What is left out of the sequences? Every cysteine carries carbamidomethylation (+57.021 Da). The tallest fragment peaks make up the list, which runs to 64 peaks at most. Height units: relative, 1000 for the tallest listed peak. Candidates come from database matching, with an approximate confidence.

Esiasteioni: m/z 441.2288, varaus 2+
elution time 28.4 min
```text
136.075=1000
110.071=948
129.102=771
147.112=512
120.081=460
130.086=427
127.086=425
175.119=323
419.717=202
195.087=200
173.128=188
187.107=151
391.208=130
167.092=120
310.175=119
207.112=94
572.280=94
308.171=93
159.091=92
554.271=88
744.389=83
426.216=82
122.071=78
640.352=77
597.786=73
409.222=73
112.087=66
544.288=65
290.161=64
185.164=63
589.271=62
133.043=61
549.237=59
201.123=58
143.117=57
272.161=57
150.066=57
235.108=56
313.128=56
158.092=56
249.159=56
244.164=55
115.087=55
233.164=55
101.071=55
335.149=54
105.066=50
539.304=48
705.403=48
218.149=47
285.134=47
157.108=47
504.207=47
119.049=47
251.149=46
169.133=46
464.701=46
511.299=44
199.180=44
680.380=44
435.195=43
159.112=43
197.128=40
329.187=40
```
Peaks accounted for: immonium H = 110.071 | y1-H2O = 129.102 | y1-NH3 = 130.086 | immonium Y = 136.075 | y1 = 147.112 | a2 = 167.092 | b2 = 195.087 | int GIT = 272.161 | b3-H2O = 290.161 | b3 = 308.171 | y2 = 310.175 | b4-H2O = 391.208 | b4 = 409.222 | a5 = 544.288 | b5-H2O = 554.271 | b5 = 572.280 | y6 = 744.389
Proposed peptides:
1) HGITYYK: 99%
PTMs: none
From protein: Ceruloplasmin (CP, P00450)
Position in protein: 122-128
Termini: one end was not made by the enzyme
Order not fixed by the main ion series: none

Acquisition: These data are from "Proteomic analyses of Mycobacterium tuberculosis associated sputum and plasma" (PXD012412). The study's record names Mycobacterium tuberculosis and Homo sapiens. Sample details: extract: FASP tryptic digest. The peptides come from proteins digested with trypsin. Measured on Q Exactive (HCD).